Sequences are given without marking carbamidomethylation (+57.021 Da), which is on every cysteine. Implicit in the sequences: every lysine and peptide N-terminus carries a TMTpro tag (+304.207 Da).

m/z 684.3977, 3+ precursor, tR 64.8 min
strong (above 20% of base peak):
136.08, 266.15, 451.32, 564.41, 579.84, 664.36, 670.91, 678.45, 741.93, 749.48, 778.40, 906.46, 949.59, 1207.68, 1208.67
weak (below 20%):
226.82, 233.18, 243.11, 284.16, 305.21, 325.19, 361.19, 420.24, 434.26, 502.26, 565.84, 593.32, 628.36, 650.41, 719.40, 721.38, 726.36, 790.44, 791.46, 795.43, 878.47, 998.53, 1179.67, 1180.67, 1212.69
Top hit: SNSAGGQPVSLANLK
ID confidence: firm
Modifications: only the fixed ones
Chemical formula: C76[13C]14H153N21[15N]4O28
Theoretical neutral mass: 2050.1668 Da
Explained intensity: 44%
Bond coverage: 9 of 14
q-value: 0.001
Measured neutral mass: 2050.171 Da
Termini: one end was not made by the enzyme
Fragment matches:
mz,ion
906.46,b7
451.32,y1
678.45,y3
664.36,b4
749.48,y4
266.15,int. PVS-H2O
564.41,y2
778.40,b6
721.38,b5
284.16,int. PVS
593.32,b3
305.21,whole tag
878.47,a7
243.11,int. GGQ
325.19,int. QPV

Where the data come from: The digest was prepared with trypsin. The instrument in this experiment was Orbitrap Fusion Lumos.